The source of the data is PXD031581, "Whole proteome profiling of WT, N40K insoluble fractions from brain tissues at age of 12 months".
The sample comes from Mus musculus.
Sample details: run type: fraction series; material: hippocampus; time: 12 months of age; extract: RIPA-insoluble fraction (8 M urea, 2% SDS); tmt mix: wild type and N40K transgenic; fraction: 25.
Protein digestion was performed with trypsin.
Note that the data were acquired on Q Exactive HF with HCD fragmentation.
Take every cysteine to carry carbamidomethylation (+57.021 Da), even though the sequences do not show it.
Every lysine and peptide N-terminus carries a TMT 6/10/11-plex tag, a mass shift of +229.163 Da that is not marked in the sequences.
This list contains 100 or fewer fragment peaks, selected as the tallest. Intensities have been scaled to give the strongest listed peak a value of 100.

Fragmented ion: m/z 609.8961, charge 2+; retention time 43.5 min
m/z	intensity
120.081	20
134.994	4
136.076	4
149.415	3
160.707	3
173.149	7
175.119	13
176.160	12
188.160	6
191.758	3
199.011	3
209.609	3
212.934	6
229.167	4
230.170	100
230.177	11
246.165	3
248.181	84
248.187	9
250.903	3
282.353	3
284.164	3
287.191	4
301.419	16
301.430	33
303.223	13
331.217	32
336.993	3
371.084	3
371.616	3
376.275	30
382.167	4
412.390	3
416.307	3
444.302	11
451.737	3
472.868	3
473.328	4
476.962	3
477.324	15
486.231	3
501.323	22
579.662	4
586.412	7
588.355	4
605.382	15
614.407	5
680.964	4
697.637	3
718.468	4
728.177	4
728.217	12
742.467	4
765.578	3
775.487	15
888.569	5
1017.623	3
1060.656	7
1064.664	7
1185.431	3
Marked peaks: 230.170: cleaved tag; 303.223: a1; 331.217: b1; 376.275: y1; 416.307: a2; 444.302: b2; 473.328: a3; 477.324: y2; 501.323: b3; 586.412: a4; 588.355: y3-NH3; 605.382: y3; 614.407: b4; 718.468: y4; 742.467: b5; 775.487: y5; 888.569: y6
Interpretation: TLGLQTK
Confidence: 99%
Lower-ranked matches: -
Theoretical neutral mass: 1217.7749 Da; Precursor error: +2.2 ppm; Explained intensity: 46%; Bond coverage: 6 of 6; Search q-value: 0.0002; Source protein: Nuclear pore complex protein Nup107 (Nup107, Q8BH74); Residues: 560-566; Taxon: Mus musculus; Neutral mass: 1217.778 Da; Order not fixed by the main ion series: none